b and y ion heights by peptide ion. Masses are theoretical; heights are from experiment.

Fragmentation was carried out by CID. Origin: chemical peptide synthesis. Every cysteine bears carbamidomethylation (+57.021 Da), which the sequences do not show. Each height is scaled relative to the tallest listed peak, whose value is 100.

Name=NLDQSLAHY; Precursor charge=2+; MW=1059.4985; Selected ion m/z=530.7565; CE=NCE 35
ProductMz|abundance|Ion
182.08|3|y1
228.13|29|b2
319.14|8|y2
343.16|6|b3
390.18|12|y3
417.19|2|y7++
440.22|10|b8++
471.22|6|b4
473.74|9|y8++
503.26|9|y4
558.25|4|b5
590.29|19|y5
671.34|4|b6
718.35|18|y6
742.37|3|b7
833.38|100|y7
879.43|5|b8

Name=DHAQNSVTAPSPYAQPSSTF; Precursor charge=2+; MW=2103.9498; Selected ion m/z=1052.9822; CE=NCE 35
ProductMz|abundance|Ion
452.19|1|b4
538.25|35|y5
566.23|3|b5
653.26|3|b6
666.31|7|y6
737.35|4|y7
752.33|15|b7
784.36|2|b15++
853.38|22|b8
876.40|3|b17++
919.92|2|b18++
924.42|82|b9
970.44|9|b19++
997.46|24|y9
1021.47|3|b10
1084.49|3|y10
1108.50|18|b11
1181.55|100|y11
1252.58|28|y12
1353.63|23|y13
1368.62|11|b13
1439.66|13|b14
1452.70|2|y14
1539.73|2|y15
1567.71|44|b15

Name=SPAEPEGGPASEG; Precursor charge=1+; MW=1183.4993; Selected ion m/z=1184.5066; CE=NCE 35
ProductMz|abundance|Ion
385.17|1|b4
460.20|2|y5
517.23|3|y6
574.25|5|y7
611.27|6|b6
668.29|1|b7
725.31|18|b8
800.34|100|y9
893.40|10|b10
929.38|13|y10
980.43|13|b11
1000.42|6|y11
1097.47|4|y12
1109.47|35|b12

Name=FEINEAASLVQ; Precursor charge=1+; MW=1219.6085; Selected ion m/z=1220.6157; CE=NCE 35
ProductMz|abundance|Ion
704.33|2|b6
775.36|7|b7
831.42|3|y8
862.39|6|b8
944.50|5|y9
975.48|34|b9
1073.55|2|y10
1074.55|100|b10

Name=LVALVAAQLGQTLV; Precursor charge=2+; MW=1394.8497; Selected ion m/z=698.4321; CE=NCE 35
ProductMz|abundance|Ion
231.17|4|y2
284.20|4|b3
332.22|2|y3
397.28|5|b4
460.28|3|y4
496.35|20|b5
517.30|5|y5
567.39|12|b6
630.38|100|y6
638.42|14|b7
758.44|7|y7
766.48|8|b8
829.48|8|y8
879.57|8|b9
900.51|16|y9
936.59|4|b10
999.58|3|y10
1064.65|5|b11
1112.67|2|y11
1165.69|25|b12

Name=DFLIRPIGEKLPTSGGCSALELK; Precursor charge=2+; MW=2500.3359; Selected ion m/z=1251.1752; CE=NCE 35
ProductMz|abundance|Ion
376.19|1|b3
489.27|1|b4
502.32|3|y4
573.36|2|y5
645.37|15|b5
660.39|2|y6
740.93|2|b13++
742.42|2|b6
812.96|2|b15++
820.42|2|y7
855.51|16|b7
877.44|4|y8
912.53|7|b8
928.99|1|y18++
934.47|11|y9
965.00|1|b18++
1000.52|3|b19++
1007.04|4|y19++
1021.50|6|y10
1041.57|21|b9
1057.06|5|b20++
1063.59|3|y20++
1120.13|9|y21++
1121.58|33|b21++
1122.55|5|y11
1169.67|26|b10
1178.12|17|b22++
1193.66|100|y22++
1219.60|58|y12
1282.75|43|b11
1332.68|9|y13
1379.80|2|b12
1460.78|9|y14
1480.85|3|b13
1567.88|5|b14
1589.82|2|y15
1624.91|4|b15
1646.84|5|y16
1681.93|3|b16
1856.98|8|y18
1928.99|2|b18
2000.03|2|b19

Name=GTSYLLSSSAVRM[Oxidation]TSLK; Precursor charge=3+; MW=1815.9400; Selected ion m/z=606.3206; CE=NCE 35
ProductMz|abundance|Ion
409.17|3|b4
425.74|3|y7++
448.28|1|y4
461.26|11|y8++
504.78|9|y9++
522.26|6|b5
548.29|53|y10++
591.81|27|y11++
595.31|100|y5
635.34|5|b6
648.35|39|y12++
685.34|1|b13++
704.90|35|y13++
722.37|6|b7
735.87|1|b14++
751.41|3|y6
779.38|3|b15++
786.43|18|y14++
809.40|13|b8
829.94|56|y15++
896.44|1|b9
921.52|1|y8

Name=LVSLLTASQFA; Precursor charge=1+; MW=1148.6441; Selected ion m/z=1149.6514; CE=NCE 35
ProductMz|abundance|Ion
526.36|2|b5
624.30|3|y6
627.41|3|b6
698.44|10|b7
737.38|3|y7
785.48|6|b8
850.47|3|y8
913.54|28|b9
937.50|3|y9
1036.57|2|y10
1060.60|100|b10

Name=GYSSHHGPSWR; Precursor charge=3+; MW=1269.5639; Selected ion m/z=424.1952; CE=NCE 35
ProductMz|abundance|Ion
221.09|6|b2
273.15|1|y4++
301.66|3|y5++
308.12|1|b3
335.14|1|b6++
363.65|2|b7++
370.19|4|y6++
412.18|5|b8++
438.71|6|y7++
448.23|2|y3
482.23|9|y8++
525.75|100|y9++
545.28|3|y4
602.30|4|y5
669.27|2|b6
739.36|3|y6

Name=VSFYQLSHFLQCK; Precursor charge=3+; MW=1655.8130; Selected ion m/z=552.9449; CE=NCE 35
ProductMz|abundance|Ion
187.11|4|b2
416.71|3|y6++
435.20|1|y3
460.23|3|y7++
516.77|4|y8++
580.80|5|y9++
662.33|23|y10++
735.86|100|y11++
779.38|43|y12++

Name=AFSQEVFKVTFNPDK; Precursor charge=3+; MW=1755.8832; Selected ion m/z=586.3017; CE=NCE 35
ProductMz|abundance|Ion
219.11|8|b2
359.19|2|y3
469.24|3|b8++
473.24|2|y4
474.76|3|y8++
518.78|3|b9++
548.30|3|y9++
563.25|4|b5
569.30|4|b10++
597.83|4|y10++
620.30|8|y5
662.31|7|b6
699.86|1|b12++
721.35|7|y6
726.38|4|y12++
769.90|100|y13++
809.38|2|b7
820.42|3|y7
843.43|3|y14++
937.48|1|b8